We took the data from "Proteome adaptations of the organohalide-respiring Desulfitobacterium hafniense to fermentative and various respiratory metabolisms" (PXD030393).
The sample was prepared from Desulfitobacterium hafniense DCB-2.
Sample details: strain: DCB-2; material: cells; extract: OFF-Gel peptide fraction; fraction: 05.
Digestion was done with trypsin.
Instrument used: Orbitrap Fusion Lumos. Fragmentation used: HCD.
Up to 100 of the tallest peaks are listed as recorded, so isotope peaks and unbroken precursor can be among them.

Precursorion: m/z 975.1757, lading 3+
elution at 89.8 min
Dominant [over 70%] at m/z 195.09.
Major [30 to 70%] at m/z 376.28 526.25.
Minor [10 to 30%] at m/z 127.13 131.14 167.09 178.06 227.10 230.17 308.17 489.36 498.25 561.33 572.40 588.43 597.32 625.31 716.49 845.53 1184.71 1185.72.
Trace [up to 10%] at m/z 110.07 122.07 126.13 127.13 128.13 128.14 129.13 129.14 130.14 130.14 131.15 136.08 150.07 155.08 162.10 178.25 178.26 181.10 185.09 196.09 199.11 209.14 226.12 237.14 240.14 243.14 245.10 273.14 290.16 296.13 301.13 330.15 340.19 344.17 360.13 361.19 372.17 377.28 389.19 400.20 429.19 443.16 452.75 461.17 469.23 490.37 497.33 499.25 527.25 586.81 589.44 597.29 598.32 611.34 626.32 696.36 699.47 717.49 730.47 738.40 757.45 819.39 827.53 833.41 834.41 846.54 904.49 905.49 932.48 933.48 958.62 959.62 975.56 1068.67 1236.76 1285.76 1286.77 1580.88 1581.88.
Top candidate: GHIPGAYHVPSYPM[+15.9949]DTPELEQVLK[+229.1629] [80%]; GHIPGAYHVPSYP[+15.9949]MDTPELEQVLK[+229.1629] [15%]; GHIPGAYHVP[+15.9949]SYPMDTPELEQVLK[+229.1629] [5%]
The fragments leave the site open.
From protein: Rhodanese domain protein (Dhaf_3866, B8FS94)
Position in protein: 77-100
Species: Desulfitobacterium hafniense
Fragment ions (best match): 376.28 [y1]; 489.36 [y2]; 588.43 [y3]; 716.49 [y4]; 845.53 [y5]; 958.62 [y6]; 1184.71 [y8]; 1285.76 [y9]; 904.49 [y13(2+)]; 195.09 [b2]; 308.17 [b3]; 696.36 [b7]; 833.41 [b8]; 932.48 [b9]; 699.47 [y4-17]; 827.53 [y5-18]; 1580.88 [y12-64]; 290.16 [b3-18]; 167.09 [a2]; 155.08 [PG internal]; 181.10 [TP-18 internal]; 185.09 [PS internal]; 199.11 [TP internal]; 209.14 [HV-28 internal]; 226.12 [PGA internal]; 227.10 [PE internal]; 237.14 [HV internal]; 243.14 [EL internal]; 245.10 [PM[+15.9949] internal]; 273.14 [YH-28 internal]; 301.13 [YH internal]; 340.19 [PEL internal]; 360.13 [PM[+15.9949]D internal]; 372.17 [AYH internal]; 389.19 [PGAY internal]; 400.20 [YHV internal]; 429.19 [GAYH internal]; 461.17 [PM[+15.9949]DT internal]; 469.23 [PELE internal]; 526.25 [PGAYH internal]; 597.29 [PELEQ internal]; 625.31 [PGAYHV internal]; 110.07 [immonium H]; 136.08 [immonium Y]; 230.17 [cleaved tag]; 126.13 [tag reporter]; 127.13 [tag reporter]; 127.13 [tag reporter]; 128.13 [tag reporter]; 128.14 [tag reporter]; 129.13 [tag reporter]; 129.14 [tag reporter]; 130.14 [tag reporter]; 130.14 [tag reporter]; 131.14 [tag reporter]; 131.15 [tag reporter]; 196.09 [b2+i]; 377.28 [y1+i]; 490.37 [y2+i]; 527.25 [PGAYH internal+i]; 589.44 [y3+i]; 626.32 [PGAYHV internal+i]; 717.49 [y4+i]; 834.41 [b8+i]; 846.54 [y5+i]; 933.48 [b9+i]; 959.62 [y6+i]; 1185.72 [y8+i]; 1286.77 [y9+i]; 1581.88 [y12-64+i]